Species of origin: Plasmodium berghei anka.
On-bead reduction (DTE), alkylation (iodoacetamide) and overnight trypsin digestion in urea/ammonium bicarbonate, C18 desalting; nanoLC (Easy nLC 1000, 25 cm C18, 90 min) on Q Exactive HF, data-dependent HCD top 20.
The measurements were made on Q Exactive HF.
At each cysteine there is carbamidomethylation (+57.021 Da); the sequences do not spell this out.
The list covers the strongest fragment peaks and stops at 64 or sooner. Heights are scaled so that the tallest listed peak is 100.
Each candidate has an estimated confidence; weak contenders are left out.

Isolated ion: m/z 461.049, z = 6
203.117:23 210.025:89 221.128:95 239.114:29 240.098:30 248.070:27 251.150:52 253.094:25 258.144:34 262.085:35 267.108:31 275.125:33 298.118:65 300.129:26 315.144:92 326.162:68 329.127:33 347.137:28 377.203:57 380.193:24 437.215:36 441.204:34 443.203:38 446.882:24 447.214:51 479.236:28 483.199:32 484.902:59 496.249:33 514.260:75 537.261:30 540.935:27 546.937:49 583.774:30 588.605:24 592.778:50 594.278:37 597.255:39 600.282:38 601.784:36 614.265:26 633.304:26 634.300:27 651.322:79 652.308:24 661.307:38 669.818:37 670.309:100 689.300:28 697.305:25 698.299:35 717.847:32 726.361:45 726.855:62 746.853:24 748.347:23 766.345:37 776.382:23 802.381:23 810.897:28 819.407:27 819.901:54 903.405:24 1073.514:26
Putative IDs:
1. WQQGNTFTCSVLHEGLHN(deam)HHTEK 99%
Mods: deamidation on N18 | Matched intensity: 73% | Bonds covered: 15 of 22 | Observed mass: 2760.250 Da | Order taken from the database: W1-Q2, G4-N5, T6-T8, G15-L16, T21-K23
Identified fragments: 239.114 internal HT | 248.070 internal CS | 251.150 internal LH | 253.094 internal HN(deam) | 258.144 y2-H2O | 262.085 internal TC | 267.108 internal HE | 275.125 internal HH | 298.118 b2-NH3 | 300.129 internal QGN | 315.144 b2 | 326.162 y5^2 | 329.127 internal CSV-H2O | 347.137 internal CSV | 377.203 y3 | 380.193 internal LHE | 437.215 internal LHEG | 443.203 b3 | 447.214 y11^3 | 483.199 b4-NH3 | 484.902 y12^3 | 496.249 y4-H2O | 514.260 y4 | 537.261 y9^2 | 546.937 y14^3 | 592.778 y10-H2O^2 | 600.282 y15^3 | 601.784 y10^2 | 614.265 b5 | 633.304 y5-H2O | 634.300 y5-NH3 | 651.322 y5 | 661.307 y11-H2O^2 | 670.309 y11^2 | 697.305 b6-H2O | 698.299 b6-NH3 | 717.847 y12-H2O^2 | 726.855 y12^2 | 748.347 y6-H2O | 766.345 y6 | 776.382 y13^2 | 810.897 y14-H2O^2 | 819.901 y14^2 | 903.405 y7 | 1073.514 y9